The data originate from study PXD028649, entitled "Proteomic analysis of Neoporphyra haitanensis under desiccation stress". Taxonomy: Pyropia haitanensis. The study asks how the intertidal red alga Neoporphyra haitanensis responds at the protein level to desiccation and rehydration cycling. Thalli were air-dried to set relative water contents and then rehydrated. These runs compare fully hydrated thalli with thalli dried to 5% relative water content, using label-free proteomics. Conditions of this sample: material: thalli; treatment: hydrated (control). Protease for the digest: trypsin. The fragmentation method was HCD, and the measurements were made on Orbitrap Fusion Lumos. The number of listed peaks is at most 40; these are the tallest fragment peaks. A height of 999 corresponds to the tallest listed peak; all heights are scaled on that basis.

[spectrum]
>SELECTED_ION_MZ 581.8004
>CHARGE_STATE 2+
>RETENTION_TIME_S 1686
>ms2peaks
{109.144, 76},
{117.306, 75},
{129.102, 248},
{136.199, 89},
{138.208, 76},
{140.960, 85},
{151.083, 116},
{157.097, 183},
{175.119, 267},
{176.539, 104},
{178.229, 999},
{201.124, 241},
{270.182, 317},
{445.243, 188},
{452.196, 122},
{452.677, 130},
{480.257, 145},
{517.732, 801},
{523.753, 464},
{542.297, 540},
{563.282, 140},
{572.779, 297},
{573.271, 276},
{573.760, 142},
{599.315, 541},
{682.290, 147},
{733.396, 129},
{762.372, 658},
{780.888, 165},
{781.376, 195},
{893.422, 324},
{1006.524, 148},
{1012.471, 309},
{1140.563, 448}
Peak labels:
y5	445.243
y6	542.297
y7	599.315
y8	762.372
y9	893.422
b2	157.097
b3	270.182
a2	129.102
Leading candidate: GVLMYGPPGSGK (99%)
Formula: C52H83N13O15S; Mass error: +0.9 ppm; Measured neutral mass: 1161.586 Da